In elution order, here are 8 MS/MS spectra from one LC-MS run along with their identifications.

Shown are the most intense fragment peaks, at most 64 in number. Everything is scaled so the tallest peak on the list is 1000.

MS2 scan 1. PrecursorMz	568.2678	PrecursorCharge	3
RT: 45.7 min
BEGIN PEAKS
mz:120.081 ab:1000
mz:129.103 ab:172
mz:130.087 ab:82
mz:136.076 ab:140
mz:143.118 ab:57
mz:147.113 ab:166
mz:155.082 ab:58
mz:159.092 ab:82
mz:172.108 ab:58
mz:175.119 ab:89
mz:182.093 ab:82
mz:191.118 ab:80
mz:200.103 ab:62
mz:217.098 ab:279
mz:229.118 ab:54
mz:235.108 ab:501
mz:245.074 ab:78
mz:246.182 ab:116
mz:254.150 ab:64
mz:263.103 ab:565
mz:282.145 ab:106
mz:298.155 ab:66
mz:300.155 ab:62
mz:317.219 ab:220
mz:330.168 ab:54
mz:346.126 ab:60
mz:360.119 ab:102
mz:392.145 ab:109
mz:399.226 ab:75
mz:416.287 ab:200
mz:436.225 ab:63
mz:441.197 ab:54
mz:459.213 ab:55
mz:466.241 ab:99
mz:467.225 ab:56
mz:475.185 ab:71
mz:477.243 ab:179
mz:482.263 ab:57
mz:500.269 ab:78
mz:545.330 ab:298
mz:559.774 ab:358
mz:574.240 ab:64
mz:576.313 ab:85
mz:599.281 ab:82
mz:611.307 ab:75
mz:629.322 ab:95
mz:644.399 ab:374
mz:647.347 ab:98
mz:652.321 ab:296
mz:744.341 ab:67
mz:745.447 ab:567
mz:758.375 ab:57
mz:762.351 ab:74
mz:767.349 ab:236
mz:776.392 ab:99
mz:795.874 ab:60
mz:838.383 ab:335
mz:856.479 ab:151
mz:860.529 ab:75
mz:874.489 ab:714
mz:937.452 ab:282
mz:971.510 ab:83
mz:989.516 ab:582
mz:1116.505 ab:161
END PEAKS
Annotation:
* 129.103 = y1-H2O
* 130.087 = y1-NH3
* 136.076 = Y immonium
* 147.113 = y1
* 159.092 = W immonium
* 436.225 = y4
* 744.341 = y6-H2O
* 762.351 = y6
* 1116.505 = y9
Matches:
1) NGTWKPEQYYGTMK (90%)
Matched intensity: 9%
Bond coverage: 4 of 13
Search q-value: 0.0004
Probably mixed in: FDETVEVAVK, 2+, precursor 568.80. Ions: y2 246.182, b2 263.103, y3 317.219, b3 392.145, y4 416.287, y5 545.330, y6 644.399, y7 745.447, y8 874.489, y9 989.516

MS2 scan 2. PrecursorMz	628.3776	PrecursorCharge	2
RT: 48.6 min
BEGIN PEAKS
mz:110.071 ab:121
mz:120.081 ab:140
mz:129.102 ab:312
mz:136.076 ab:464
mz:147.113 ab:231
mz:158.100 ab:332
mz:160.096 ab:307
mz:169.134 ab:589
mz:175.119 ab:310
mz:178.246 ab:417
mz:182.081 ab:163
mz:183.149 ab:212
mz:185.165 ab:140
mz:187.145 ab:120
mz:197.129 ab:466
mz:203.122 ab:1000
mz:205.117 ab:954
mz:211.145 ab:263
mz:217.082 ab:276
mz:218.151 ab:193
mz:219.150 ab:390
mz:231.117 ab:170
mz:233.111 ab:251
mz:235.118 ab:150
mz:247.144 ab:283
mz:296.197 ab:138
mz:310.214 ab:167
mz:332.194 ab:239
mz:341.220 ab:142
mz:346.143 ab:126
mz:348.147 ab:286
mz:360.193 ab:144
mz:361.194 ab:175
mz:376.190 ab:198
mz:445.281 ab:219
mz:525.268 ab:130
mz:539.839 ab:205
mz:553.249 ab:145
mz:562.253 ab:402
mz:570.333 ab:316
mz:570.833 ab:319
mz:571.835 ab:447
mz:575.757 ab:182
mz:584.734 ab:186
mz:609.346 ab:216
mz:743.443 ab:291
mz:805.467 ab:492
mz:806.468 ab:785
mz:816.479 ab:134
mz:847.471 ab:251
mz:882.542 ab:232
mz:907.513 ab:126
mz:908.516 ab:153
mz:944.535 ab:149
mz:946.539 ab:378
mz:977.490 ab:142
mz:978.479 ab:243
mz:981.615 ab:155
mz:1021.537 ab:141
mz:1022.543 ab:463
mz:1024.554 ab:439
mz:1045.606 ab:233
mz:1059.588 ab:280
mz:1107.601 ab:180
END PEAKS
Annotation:
* 129.102 = y1-H2O
* 147.113 = y1
* 183.149 = a2
* 211.145 = b2
* 218.151 = y2
* 310.214 = b3
* 539.839 = y10-CH4SO(2+)
* 571.835 = y10(2+)
* 847.471 = y7
* 882.542 = y8-CH4SO
* 907.513 = b8-H2O
* 946.539 = y8
* 981.615 = y9-CH4SO
* 1045.606 = y9
Matches:
1) LPVVQQM[Oxidation]ILAK (90%)
Matched intensity: 19%
Bond coverage: 6 of 10
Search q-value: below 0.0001

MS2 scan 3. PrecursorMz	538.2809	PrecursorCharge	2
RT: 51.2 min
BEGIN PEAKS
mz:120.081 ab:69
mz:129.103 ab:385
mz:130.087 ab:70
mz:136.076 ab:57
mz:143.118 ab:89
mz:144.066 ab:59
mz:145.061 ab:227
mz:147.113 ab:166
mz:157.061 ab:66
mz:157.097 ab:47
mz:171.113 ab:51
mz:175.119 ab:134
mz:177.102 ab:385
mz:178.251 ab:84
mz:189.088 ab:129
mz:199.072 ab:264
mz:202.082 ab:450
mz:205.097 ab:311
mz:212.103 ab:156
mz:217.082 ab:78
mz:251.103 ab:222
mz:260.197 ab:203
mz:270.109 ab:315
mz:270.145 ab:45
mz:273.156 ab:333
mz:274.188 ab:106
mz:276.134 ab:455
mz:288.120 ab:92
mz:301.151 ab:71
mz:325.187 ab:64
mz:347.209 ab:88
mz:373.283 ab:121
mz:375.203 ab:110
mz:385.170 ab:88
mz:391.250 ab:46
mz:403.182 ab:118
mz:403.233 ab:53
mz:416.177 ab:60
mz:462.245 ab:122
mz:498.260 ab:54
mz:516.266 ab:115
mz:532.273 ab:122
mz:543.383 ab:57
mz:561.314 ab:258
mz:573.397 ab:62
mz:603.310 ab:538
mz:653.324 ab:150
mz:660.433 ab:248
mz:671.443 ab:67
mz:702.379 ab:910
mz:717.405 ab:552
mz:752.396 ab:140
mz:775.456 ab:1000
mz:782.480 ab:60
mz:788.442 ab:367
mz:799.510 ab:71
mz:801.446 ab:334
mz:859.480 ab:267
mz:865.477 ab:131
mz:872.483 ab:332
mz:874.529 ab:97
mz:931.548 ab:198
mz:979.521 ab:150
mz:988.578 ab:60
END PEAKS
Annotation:
* 175.119 = y1
* 189.088 = a2
* 199.072 = b2-H2O
* 217.082 = b2
* 270.109 = b3-H2O
* 288.120 = b3
* 301.151 = internal-TAAG
* 416.177 = b5
* 462.245 = y3
* 561.314 = y4
* 717.405 = y6
* 788.442 = y7
* 859.480 = y8
Matches:
1) DTAAGVVTWR (99%)
Matched intensity: 22%
Bond coverage: 7 of 9
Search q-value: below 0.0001
Probably mixed in: GFAVVAEEVR, 2+, precursor 538.79. Ions: b2 205.097, y2 274.188, b3 276.134, b4 375.203, y3 403.233, y4 532.273, y5 603.310, y6 702.379, y7 801.446, y8 872.483

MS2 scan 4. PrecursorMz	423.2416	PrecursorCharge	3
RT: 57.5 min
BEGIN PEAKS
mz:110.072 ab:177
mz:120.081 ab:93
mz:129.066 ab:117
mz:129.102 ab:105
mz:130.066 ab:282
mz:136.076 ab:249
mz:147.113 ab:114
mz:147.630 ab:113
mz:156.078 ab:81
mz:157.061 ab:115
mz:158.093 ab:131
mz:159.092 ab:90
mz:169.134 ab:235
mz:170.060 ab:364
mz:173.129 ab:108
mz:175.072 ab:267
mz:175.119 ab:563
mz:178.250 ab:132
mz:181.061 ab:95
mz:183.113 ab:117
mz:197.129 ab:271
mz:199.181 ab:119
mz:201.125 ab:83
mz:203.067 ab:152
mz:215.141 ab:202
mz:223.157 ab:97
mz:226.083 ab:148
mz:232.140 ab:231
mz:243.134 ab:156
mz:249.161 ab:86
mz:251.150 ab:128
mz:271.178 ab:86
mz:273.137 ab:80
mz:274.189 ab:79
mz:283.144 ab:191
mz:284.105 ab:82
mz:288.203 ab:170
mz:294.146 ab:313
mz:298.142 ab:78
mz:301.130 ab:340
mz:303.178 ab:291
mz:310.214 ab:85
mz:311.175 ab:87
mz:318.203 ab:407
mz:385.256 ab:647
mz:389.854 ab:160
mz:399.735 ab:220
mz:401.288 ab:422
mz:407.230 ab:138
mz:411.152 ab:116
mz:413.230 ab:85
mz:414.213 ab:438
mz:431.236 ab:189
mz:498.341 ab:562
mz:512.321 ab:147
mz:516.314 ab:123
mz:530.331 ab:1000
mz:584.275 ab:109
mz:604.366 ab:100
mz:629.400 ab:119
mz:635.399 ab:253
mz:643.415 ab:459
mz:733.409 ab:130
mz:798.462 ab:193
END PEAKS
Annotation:
* 110.072 = H immonium
* 136.076 = Y immonium
* 158.093 = y1-NH3
* 175.119 = y1
* 226.083 = b2-H2O
* 271.178 = y2-NH3
* 288.203 = y2
* 318.203 = y5(2+)
* 385.256 = y3
* 399.735 = y6(2+)
* 414.213 = internal-IYH
* 498.341 = y4
* 635.399 = y5
* 798.462 = y6
Matches:
1) ENIIYHLPIR (90%)
Matched intensity: 32%
Bond coverage: 6 of 9
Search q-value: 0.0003

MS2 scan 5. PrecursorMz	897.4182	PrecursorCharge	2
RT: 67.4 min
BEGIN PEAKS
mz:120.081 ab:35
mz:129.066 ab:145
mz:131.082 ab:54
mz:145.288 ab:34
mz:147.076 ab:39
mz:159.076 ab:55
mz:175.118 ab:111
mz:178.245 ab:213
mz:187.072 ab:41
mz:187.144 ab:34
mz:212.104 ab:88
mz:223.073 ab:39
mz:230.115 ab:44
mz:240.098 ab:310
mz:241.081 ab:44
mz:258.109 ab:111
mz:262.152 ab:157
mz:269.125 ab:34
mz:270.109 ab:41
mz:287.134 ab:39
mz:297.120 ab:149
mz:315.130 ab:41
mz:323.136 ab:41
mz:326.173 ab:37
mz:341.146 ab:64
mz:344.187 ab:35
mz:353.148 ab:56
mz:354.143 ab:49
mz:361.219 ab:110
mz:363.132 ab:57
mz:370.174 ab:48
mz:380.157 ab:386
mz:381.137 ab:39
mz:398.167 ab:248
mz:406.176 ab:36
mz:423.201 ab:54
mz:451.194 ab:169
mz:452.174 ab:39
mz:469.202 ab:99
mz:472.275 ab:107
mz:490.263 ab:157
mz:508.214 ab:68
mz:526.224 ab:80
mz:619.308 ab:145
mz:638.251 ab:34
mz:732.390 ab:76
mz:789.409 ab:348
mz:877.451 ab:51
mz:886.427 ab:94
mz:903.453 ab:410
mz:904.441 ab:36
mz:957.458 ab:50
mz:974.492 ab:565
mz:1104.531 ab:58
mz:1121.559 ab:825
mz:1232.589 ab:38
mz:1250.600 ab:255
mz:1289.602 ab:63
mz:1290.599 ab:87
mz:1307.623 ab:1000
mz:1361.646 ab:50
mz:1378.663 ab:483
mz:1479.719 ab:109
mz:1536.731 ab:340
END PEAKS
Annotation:
* 120.081 = F immonium
* 129.066 = internal-AG
* 131.082 = internal-GT-CO
* 159.076 = internal-GT
* 175.118 = y1
* 187.072 = internal-GE
* 230.115 = a2
* 240.098 = b2-H2O
* 241.081 = b2-NH3
* 258.109 = b2
* 262.152 = y2
* 287.134 = a3
* 297.120 = b3-H2O
* 315.130 = b3
* 361.219 = y3
* 398.167 = b4-H2O
* 469.202 = b5-H2O
* 490.263 = y4
* 526.224 = b6-H2O
* 619.308 = y5
* 732.390 = y6
* 789.409 = y7
* 886.427 = y8-NH3
* 903.453 = y8
* 957.458 = y9-NH3
* 974.492 = y9
* 1104.531 = y10-NH3
* 1121.559 = y10
* 1232.589 = y11-H2O
* 1250.600 = y11
* 1290.599 = y12-NH3
* 1307.623 = y12
* 1361.646 = y13-NH3
* 1378.663 = y13
* 1479.719 = y14
* 1536.731 = y15
Matches:
1) EQGTAGEFANGLEEVSR (99%)
Matched intensity: 78%
Bond coverage: 15 of 16
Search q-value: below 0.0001

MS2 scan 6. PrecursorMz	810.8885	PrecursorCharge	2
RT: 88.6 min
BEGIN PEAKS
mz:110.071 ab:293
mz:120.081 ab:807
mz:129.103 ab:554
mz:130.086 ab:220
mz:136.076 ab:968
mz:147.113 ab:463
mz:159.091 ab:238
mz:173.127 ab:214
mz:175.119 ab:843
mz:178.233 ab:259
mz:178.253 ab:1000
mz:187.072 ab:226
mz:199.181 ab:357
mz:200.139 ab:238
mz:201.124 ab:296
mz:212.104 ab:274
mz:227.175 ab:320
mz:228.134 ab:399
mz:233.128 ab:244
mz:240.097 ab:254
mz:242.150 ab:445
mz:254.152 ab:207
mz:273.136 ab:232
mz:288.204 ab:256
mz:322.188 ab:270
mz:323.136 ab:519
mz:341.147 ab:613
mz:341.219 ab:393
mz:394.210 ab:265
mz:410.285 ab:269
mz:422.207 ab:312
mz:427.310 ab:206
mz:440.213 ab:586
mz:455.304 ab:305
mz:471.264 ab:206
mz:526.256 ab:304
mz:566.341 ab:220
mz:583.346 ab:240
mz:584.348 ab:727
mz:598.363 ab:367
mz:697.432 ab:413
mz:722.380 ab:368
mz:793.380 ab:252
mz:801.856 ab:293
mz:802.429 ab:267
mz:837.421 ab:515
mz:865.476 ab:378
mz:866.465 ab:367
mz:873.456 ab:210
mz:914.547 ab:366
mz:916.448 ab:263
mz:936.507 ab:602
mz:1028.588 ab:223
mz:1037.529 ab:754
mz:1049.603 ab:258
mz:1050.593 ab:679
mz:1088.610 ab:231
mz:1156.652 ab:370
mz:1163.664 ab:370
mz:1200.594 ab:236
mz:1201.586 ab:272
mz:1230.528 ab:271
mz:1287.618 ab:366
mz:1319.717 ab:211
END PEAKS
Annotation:
* 120.081 = F immonium
* 136.076 = Y immonium
* 175.119 = y1
* 187.072 = b2
* 322.188 = y2
* 722.380 = y6
* 1037.529 = y9
* 1200.594 = y10
* 1287.618 = y11
Matches:
1) EGFSYTVDTVAEFR (90%)
Matched intensity: 20%
Bond coverage: 7 of 13
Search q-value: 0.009

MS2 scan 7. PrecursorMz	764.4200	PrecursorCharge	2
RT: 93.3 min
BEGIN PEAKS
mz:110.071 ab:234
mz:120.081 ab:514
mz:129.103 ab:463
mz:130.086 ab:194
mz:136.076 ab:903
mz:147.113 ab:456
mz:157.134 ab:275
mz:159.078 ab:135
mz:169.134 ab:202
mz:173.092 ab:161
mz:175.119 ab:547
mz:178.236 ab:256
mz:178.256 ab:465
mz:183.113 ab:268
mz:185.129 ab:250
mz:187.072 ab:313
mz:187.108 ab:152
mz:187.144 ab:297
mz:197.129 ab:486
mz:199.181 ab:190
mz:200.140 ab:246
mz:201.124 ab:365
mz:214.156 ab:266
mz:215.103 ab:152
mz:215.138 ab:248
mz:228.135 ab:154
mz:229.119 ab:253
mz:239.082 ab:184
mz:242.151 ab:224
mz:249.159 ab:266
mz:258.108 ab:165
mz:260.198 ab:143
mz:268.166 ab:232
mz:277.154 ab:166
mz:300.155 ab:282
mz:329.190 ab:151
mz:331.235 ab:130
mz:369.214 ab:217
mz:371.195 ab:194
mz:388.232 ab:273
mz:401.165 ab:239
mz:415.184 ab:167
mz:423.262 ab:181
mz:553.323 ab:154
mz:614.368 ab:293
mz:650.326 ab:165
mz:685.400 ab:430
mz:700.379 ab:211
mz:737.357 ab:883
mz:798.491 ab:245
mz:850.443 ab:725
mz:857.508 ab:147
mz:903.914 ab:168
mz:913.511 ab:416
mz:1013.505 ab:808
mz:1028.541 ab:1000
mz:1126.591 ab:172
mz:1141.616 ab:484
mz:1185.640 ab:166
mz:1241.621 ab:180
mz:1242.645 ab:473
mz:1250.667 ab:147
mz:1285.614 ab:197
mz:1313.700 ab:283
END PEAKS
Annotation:
* 175.119 = y1
* 187.144 = a2
* 197.129 = b2-H2O
* 215.138 = b2
* 268.166 = b3-H2O
* 300.155 = internal-DLA
* 329.190 = y3
* 369.214 = b4-H2O
* 371.195 = internal-DLAA
* 415.184 = internal-DDLA
* 614.368 = y6
* 685.400 = y7
* 798.491 = y8
* 913.511 = y9
* 1028.541 = y10
* 1141.616 = y11
* 1242.645 = y12
* 1313.700 = y13
Matches:
1) LTATLDDLAATLGPR (99%)
Matched intensity: 33%
Bond coverage: 10 of 14
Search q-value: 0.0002

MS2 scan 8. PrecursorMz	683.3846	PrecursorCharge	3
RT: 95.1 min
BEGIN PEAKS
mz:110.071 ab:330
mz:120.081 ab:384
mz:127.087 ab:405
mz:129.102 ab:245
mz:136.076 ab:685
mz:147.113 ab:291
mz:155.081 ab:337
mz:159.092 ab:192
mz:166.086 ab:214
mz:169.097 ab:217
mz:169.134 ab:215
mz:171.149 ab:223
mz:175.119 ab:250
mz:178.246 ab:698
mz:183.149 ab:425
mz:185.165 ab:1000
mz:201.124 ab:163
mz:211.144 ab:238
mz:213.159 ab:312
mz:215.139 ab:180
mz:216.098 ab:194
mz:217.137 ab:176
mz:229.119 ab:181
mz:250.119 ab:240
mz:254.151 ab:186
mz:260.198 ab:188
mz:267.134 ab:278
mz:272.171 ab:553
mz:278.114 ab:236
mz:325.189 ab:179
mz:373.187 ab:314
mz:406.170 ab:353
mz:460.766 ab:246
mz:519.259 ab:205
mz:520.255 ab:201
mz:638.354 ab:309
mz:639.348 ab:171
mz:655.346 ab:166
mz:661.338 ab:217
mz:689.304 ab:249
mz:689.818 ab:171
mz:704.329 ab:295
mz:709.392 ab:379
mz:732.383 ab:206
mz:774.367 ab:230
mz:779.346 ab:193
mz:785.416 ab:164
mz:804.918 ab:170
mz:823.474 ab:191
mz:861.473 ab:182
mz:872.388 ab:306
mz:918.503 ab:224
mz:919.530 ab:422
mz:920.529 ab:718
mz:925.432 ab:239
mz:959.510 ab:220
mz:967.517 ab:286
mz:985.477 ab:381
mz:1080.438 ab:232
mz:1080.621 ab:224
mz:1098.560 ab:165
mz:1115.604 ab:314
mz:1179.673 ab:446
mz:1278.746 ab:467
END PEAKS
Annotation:
* 110.071 = H immonium
* 129.102 = y1-H2O
* 147.113 = y1
* 185.165 = a2
* 213.159 = b2
* 260.198 = y2
* 918.503 = y17(2+)
* 959.510 = y18-NH3(2+)
* 967.517 = y8
* 1080.621 = y9
* 1179.673 = y10
* 1278.746 = y11
Matches:
1) LVDAGNTVVVIEHNLDVIK (90%)
Matched intensity: 23%
Bond coverage: 7 of 18
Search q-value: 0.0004

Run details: Species sampled: Moorella thermoacetica ATCC 39073. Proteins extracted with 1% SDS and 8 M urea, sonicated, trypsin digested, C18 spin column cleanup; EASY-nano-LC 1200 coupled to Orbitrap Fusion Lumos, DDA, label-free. Sample details: strain: ATCC 39073. Proteins were cut into peptides with trypsin. Setup: Orbitrap Fusion Lumos, HCD.